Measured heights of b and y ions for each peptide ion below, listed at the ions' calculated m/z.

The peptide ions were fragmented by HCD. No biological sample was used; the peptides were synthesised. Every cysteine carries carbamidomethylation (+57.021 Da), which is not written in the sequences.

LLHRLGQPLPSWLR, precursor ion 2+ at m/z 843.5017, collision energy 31
175.119 100 y1
288.203 16 y2
364.234 21 b3
409.753 7 b7^2+
474.282 8 y3
514.822 11 b9^2+
520.335 34 b4
563.348 8 b10^2+
658.367 39 y5
661.888 14 y11^2+
690.441 9 b6
699.904 10 b12^2+
730.418 24 y12^2+
756.446 17 b13^2+
818.500 46 b7
868.504 86 y7
996.562 11 y8
1028.636 61 b9
1053.584 44 y9
1166.668 57 y10
1212.721 12 b11
1398.800 9 b12
1511.885 33 b13

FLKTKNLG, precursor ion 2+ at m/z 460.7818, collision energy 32
189.123 14 y2
261.160 17 b2
303.166 6 y3
309.702 1 b5^2+
330.706 18 y6^2+
366.724 10 b6^2+
387.248 17 y7^2+
389.255 3 b3
423.266 7 b7^2+
431.261 15 y4
490.302 8 b4
532.309 37 y5
618.397 6 b5
660.404 100 y6
732.440 9 b6
773.488 17 y7

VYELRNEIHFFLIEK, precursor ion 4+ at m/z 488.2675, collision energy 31
147.113 18 y1
263.139 4 b2
276.155 9 y2
389.239 5 y3
467.263 18 y7^2+
502.324 6 y4
520.296 14 y12^3+
523.805 9 y8^2+
563.310 39 y13^3+
577.801 4 b9^2+
617.665 100 y14^3+
649.392 12 y5
651.336 5 b10^2+
724.870 3 b11^2+
779.941 3 y12^2+
781.412 2 b12^2+
796.460 18 y6
844.462 2 y13^2+
904.452 1 b7
933.519 6 y7
1017.536 2 b8

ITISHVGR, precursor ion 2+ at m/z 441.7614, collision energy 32
175.119 11 y1
215.139 29 b2
232.140 10 y2
234.638 17 y4^2+
278.154 31 y5^2+
326.195 1 b6^2+
331.209 18 y3
334.696 21 y6^2+
385.219 32 y7^2+
468.268 27 y4
552.314 1 b5
555.300 100 y5
668.384 74 y6
769.432 47 y7

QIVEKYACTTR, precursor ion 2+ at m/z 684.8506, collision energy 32
175.119 9 y1
242.150 35 b2
341.218 13 b3
377.214 5 y3
450.224 15 y7^2+
470.261 2 b4
514.745 9 y8^2+
537.245 11 y4
564.279 24 y9^2+
608.282 45 y5
620.821 11 y10^2+
771.345 100 y6
899.440 62 y7
1028.483 73 y8
1127.551 84 y9

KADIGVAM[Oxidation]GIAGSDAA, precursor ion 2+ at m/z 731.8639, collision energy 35
161.092 70 y2
200.139 16 b2
315.166 46 b3
363.151 5 y4
401.710 25 b8^2+
420.173 12 y5
428.250 50 b4
430.221 27 b9^2+
485.272 21 b5
486.763 9 b10^2+
491.210 30 y6
584.340 100 b6
594.308 9 b13^2+
604.294 9 y7
655.377 55 b7
661.315 14 y8
687.340 9 b15^2+
802.413 41 b8
859.434 98 b9
972.518 61 b10
1043.555 23 b11
1100.577 7 b12
1302.636 9 b14

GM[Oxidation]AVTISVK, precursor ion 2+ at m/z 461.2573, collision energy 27
147.113 7 y1
205.064 42 b2
246.181 3 y2
276.101 23 b3
333.213 15 y3
375.170 3 b4
432.747 6 y8^2+
446.297 8 y4
547.345 41 y5
646.413 33 y6
717.451 100 y7